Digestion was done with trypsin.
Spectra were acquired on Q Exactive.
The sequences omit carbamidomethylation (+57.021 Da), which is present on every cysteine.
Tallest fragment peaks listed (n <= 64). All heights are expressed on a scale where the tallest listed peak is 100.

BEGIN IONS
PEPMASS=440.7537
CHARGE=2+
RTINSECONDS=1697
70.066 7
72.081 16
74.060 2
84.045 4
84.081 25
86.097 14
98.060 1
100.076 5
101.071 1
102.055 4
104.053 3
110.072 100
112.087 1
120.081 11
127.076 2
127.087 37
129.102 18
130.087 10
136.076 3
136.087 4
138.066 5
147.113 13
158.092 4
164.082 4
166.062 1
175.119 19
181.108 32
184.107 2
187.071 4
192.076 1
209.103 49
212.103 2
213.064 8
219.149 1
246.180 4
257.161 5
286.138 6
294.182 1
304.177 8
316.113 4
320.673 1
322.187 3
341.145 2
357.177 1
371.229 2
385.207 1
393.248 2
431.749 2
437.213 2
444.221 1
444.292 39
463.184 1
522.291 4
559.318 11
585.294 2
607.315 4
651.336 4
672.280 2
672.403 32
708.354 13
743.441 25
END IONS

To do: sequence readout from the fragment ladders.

The precursor ion (m/z 440.7537, charge 2+) has a neutral mass of 879.493 Da.

y series from the C-terminal end, starting value H2O + H+ (19.018):
y1 175.119: +156.101 = R
y? 444.292: +269.173 = possibly L/I + R (order not shown)
y? 559.318: +115.026 = D
y? 672.403: +113.085 = L/I
y? 743.441: +71.038 = A
Spacing between the final y ion and MH+: 137.06 = H

The b series is read from the N-terminus and starts from a proton (1.007):
b2 209.103: +208.096 = possibly A + H (order not shown)
b3 322.187: +113.084 = L/I
b4 437.213: +115.026 = D
b6 607.315: +170.102 = possibly A + V, or G + L/I (order not shown)
Step from the final b ion to the whole peptide (MH+ - H2O): 255.17 = possibly R + V (order not shown)

From b 607.315, y 175.119 and the neutral mass: 99.07 = V

Putting the steps together: HALD<gap 170.102>VR. This is not a full sequence. Mass does not tell L from I, so L stands for either.

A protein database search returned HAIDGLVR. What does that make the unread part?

170.102 = GL (calculated 170.106)
The whole peptide comes to 879.493 Da, against 879.493 measured.

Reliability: 99%
Peak labels:
72.08 → imm. V
86.10 → imm. L/I
110.07 → imm. H
112.09 → imm. R-NH3
158.09 → y1-NH3
175.12 → y1
181.11 → a2
209.10 → b2
257.16 → y2-NH3
286.14 → internal-IDG
304.18 → b3-H2O
322.19 → b3
357.18 → internal-AIDG
385.21 → internal-DGLV
431.75 → parent-H2O++
437.21 → b4
444.29 → y4
559.32 → y5
607.32 → b6
672.40 → y6
743.44 → y7